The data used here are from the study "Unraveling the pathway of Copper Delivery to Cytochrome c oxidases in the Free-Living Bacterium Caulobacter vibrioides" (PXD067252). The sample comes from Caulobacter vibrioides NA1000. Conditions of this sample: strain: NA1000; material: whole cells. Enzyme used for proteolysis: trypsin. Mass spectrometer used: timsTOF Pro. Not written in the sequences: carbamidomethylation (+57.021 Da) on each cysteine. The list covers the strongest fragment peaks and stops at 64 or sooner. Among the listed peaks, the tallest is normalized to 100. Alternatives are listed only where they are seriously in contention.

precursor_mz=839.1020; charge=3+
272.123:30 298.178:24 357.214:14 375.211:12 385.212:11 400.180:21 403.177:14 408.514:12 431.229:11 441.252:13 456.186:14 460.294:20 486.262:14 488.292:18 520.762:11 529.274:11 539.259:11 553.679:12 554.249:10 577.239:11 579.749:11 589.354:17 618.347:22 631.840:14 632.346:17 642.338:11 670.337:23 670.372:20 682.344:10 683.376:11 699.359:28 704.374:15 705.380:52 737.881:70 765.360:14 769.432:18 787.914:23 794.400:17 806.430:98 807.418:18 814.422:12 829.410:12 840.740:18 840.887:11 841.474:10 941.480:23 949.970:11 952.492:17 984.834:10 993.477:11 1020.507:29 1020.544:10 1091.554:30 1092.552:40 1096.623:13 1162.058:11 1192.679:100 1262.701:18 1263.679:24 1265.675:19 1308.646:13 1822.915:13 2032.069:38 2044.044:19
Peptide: GDVLSNINGAPVTSVADVTSAVETAK
Reliability: probable, 90%
PTMs: none
Monoisotopic mass: 2514.2813 Da
Precursor mass error: +1.1 ppm
Matched intensity: 35%
Backbone bonds with an ion: 10 of 25
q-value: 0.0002
Protein: DegP/HtrA-family serine protease (CCNA_02846, A0A0H3CA51)
Protein's organism: Caulobacter vibrioides
Residues whose order the peaks leave open: G1-V3, N6-I7, N8-A10, P11-V15, D17-V18, A21-K26
Matched peaks: 618.35 = y6, 705.38 = y7 +S, 806.43 = y8 +T, 1020.51 = y10 +DV, 1091.55 = y11 +A, 787.91 = y16^2, 2044.04 = y21, 272.12 = b3 +GDV, 385.21 = b4 +L, 699.36 = b7 +SNI, 941.48 = b10 +NGA, 814.42 = y17-H2O^2, 682.34 = b7-NH3, 1308.65 = b14-NH3, 357.21 = a4, 1092.55 = y11 M+1